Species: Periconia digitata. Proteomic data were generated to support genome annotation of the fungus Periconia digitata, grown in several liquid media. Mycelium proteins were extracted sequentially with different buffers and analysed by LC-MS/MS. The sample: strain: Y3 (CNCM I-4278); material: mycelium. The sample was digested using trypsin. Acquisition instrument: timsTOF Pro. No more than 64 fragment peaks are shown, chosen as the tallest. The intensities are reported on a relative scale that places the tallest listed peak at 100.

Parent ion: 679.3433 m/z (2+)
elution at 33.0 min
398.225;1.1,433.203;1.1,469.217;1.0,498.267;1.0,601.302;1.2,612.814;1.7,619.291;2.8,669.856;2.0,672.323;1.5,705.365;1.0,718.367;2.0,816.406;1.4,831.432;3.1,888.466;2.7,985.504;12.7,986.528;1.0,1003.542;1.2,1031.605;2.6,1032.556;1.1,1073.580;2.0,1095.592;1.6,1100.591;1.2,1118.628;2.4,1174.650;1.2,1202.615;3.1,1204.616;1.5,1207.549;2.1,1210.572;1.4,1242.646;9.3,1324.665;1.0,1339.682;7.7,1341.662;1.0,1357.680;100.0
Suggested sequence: DFPRPIFLSEH
Confidence in the match: 0.80
Measured neutral mass: 1356.672 Da
Assignments:
* 1357.68 = prec+
* 1242.65 = y10+
* 1202.62 = b10+
* 1073.58 = b9+
* 1095.59 = y9+
* 986.53 = b8+